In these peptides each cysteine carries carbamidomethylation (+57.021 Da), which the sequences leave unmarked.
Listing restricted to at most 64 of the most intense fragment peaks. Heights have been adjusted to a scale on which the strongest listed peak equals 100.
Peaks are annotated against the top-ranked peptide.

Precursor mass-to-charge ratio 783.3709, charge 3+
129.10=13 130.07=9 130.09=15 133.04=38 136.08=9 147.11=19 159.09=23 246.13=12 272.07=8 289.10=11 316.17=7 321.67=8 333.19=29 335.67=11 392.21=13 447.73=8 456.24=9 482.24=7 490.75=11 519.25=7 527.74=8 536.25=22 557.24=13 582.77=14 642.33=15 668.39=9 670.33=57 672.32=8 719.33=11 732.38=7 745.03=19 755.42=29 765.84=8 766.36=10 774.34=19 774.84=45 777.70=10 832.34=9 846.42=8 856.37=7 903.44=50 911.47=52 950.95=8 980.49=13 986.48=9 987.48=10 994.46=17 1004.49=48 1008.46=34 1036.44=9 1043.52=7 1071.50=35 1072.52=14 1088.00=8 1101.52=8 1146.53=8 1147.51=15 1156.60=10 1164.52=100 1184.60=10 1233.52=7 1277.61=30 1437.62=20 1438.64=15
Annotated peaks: y1 = 147.11; y2 = 333.19; y4 = 519.25; y6 = 732.38; y7 = 846.42; y8 = 903.44; y9 = 1004.49; y10 = 1164.52; y10++ = 582.77; y11 = 1277.61; y12 = 1437.62; y12++ = 719.33; y19+++ = 745.03; b5 = 557.24; b6 = 670.33; b6++ = 335.67; b7++ = 392.21; b8 = 911.47; b8++ = 456.24; b9 = 1071.50; b9++ = 536.25; b10 = 1184.60; b18++ = 1008.46; b19++ = 1101.52; y1-H2O = 129.10; y1-NH3 = 130.09; y2-NH3 = 316.17; y9-H2O = 986.48; y9-NH3 = 987.48; y10-H2O = 1146.53; y10-NH3 = 1147.51; y13-H2O++ = 774.34; y13-NH3++ = 774.84; b8-NH3++ = 447.73; b9-NH3++ = 527.74; a6 = 642.33; a10 = 1156.60; p-NH3+++ = 777.70; QC internal = 289.10; C(cam) immonium = 133.04; W immonium = 159.09
First choice: DNRGNLLQCICTGNGRGEWK (confidence 0.99)
Mods: only the fixed ones
Formula: C95H154N34O32S2
Mass error: -0.0 ppm
Matched intensity: 79%
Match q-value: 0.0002
Protein match: Fibronectin (FN1, P02751)
Location: 250-269
Organism: Homo sapiens
Observed mass: 2347.091 Da
Order not shown by the fragments: N2-N5, G15-R16, G17-E18

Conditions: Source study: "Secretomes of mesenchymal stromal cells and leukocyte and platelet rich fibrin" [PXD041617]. Sample species: Homo sapiens. The sample: material: L-PRF conditioned medium; extract: conditioned medium, 3 kDa ultrafiltration. Digestion was done with trypsin. The mass spectrometer used was LTQ Orbitrap Elite, with HCD as the fragmentation method.